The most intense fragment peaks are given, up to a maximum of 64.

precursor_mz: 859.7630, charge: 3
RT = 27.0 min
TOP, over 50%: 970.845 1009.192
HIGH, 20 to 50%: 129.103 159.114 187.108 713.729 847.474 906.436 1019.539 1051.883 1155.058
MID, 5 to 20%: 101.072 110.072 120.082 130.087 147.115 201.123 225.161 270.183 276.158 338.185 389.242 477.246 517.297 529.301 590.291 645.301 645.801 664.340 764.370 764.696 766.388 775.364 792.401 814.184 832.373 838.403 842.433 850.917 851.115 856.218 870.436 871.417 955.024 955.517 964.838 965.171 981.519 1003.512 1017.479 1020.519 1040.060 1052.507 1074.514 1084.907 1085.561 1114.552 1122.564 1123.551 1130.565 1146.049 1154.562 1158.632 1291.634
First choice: VGLPWEKDTLM(+15.99)GSQINQM(+15.99)QLEK - probable, 90%
Formula: C111H181N29O37S2
Precursor mass error: +2.2 ppm
Explained intensity: 31%
Protein: Aldehyde dehydrogenase B (DEACI_0771, A0A8S0WW96)
Residues: 315-336
Organism: Acididesulfobacillus acetoxydans
Neutral mass: 2576.267 Da
Stretches of unproven order: V1-L3, P4-M11, G12-Q14
What each peak is: 101.072 immonium Q; 129.103 a2; 130.087 y1-NH3; 147.115 y1; 270.183 b3; 276.158 y2; 389.242 y3; 517.297 y4; 664.340 y5; 775.364 y6-NH3; 792.401 y6; 906.436 y7; 1019.539 y8; 1122.564 y19-CH4SO++; 1130.565 y9-NH3; 1146.049 y19-NH3++; 1154.562 y19++; 1155.058 y19++ 13C; 1291.634 y11

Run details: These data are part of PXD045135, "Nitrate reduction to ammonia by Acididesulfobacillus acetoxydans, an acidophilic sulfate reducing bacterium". Biological source: Acididesulfobacillus acetoxydans. Sample details: strain: DSM 29876; material: cells; medium: anoxic basal medium with glycerol and yeast extract; time: mid-exponential phase; treatment: nitrate as electron acceptor (20 mM nitrate). The sample was digested using trypsin. Mass spectrometer Orbitrap Exploris 480, fragmentation HCD.